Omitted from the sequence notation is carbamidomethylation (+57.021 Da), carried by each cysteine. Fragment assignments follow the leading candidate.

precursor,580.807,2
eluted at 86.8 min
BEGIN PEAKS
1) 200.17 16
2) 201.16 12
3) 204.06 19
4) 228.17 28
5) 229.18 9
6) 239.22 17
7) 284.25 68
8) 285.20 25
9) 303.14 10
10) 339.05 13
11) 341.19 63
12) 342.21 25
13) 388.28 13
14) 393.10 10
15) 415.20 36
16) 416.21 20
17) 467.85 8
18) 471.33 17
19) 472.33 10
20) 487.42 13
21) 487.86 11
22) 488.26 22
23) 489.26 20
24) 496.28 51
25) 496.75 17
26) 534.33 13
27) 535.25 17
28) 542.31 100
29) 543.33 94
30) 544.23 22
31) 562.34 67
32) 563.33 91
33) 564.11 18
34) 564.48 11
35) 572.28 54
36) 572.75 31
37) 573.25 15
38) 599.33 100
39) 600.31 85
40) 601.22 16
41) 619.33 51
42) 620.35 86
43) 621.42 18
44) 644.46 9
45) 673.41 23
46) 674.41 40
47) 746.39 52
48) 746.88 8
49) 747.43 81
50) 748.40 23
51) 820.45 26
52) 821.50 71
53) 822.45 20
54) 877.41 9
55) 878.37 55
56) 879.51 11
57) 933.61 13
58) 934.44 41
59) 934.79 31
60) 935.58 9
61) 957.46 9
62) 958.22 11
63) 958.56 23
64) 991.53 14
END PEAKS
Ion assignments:
204.06,y(2)
284.25,b(3)
415.20,b(4)
534.33,a(5)
542.31,y(6)
562.34,b(5)
599.33,y(7)
619.33,b(6)
746.39,y(8)
877.41,y(9)
957.46,b(10)
Call: GILMFGPPGSGK
Reliability: very likely
PTMs: none; Formula: C53H85N13O14S; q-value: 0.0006; Source protein: Cell division cycle protein 48 (AB1Y20_016926, A0AB34ICJ4); Position in protein: 213-224; Organism: Prymnesium parvum; Precursor neutral mass: 1159.599 Da

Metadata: organism=Prymnesium parvum. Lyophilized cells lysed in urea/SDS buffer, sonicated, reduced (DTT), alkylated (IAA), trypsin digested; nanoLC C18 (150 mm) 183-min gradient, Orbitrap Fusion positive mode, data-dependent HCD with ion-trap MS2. Experimental condition: strain: 12B1; material: lyophilized cell pellet; extract: tryptic peptides (urea/SDS lysate). The protease used was trypsin. Instrument used: Orbitrap Fusion. Fragmentation used: CID. MS2 resolution: low (0.5 m/z tolerance).